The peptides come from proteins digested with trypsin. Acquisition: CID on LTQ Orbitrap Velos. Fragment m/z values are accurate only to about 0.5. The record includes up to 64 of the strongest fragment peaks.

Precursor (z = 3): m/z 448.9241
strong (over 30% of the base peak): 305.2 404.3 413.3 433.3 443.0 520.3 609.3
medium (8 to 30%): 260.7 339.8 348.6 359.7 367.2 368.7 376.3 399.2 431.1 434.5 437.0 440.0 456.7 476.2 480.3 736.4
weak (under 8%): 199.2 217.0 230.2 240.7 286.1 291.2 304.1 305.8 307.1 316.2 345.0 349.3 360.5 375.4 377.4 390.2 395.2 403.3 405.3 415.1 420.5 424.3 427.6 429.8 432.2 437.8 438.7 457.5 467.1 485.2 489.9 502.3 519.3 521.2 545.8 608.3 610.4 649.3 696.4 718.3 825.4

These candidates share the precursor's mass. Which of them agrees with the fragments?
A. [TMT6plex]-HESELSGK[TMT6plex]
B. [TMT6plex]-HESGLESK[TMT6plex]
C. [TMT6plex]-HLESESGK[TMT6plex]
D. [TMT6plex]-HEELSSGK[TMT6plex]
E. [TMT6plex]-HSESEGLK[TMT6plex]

The peptide is [TMT6plex]-HLESESGK[TMT6plex] (C). Matched b and y ions: 11 for A, 5 for B, 20 for C, 13 for D and 4 for E.

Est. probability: 99%
Ions assigned:
260.7  y3++
305.2  b3++
339.8  b4-H2O++
348.6  b4++
359.7  y5-H2O++
367.2  b1
368.7  y5++
376.3  y1
377.4  y1 M+1
404.3  b5-H2O++
413.3  b5++
433.3  y2
434.5  y2 M+1
443.0  p-H2O+++
456.7  b6++
476.2  b7-H2O++
480.3  b2
489.9  y7++
502.3  y3-H2O
520.3  y3
521.2  y3 M+1
609.3  b3
610.4  b3 M+1
649.3  y4
696.4  b4
736.4  y5
825.4  b5